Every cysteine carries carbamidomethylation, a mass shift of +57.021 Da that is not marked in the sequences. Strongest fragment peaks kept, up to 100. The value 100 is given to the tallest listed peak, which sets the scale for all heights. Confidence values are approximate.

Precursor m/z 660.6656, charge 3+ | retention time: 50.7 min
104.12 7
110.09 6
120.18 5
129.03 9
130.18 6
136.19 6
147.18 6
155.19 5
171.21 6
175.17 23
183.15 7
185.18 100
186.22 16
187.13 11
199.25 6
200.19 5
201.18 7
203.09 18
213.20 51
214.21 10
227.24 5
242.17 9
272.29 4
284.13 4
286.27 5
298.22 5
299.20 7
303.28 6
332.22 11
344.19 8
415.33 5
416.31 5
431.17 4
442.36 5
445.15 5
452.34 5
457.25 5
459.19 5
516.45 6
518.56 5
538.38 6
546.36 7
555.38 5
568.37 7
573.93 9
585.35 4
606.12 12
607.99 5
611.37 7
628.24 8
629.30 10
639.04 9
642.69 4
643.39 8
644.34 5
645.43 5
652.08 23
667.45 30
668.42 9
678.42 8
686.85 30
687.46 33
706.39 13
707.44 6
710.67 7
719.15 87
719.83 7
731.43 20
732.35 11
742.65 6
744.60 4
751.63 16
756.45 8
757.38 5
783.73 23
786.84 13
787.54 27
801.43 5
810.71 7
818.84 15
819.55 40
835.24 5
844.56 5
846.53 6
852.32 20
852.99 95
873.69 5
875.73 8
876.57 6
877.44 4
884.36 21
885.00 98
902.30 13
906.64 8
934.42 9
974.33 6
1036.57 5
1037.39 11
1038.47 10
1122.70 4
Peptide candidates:
* LVMAEPEAHRDPLAM(+15.99)QR: near certain
Modifications: oxidation on M15
Molecular formula: C83H138N26O26S2
Monoisotopic mass: 1978.9717 Da
Precursor neutral mass: 1978.975 Da
Residues whose order the peaks leave open: P6-E7, A8-R10, P12-M15
Fragment annotation:
104.12	M immonium
110.09	H immonium
175.17	y1
185.18	a2
213.20	b2
303.28	y2
344.19	b3
415.33	b4
606.12	y10 2+
719.15	y12 2+
731.43	y6
732.35	y6 M+1
783.73	y13 2+
818.84	y14 2+
846.53	y7
884.36	y15 2+
934.42	y16 2+

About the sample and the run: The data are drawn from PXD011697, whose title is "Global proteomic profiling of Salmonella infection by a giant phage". Source organism: Salmonella phage SPN3US. Experimental condition: material: cells; medium: M9CA medium with glucose. Enzyme: trypsin. The data come from Orbitrap Fusion Lumos. Fragment m/z values are accurate only to about 0.5.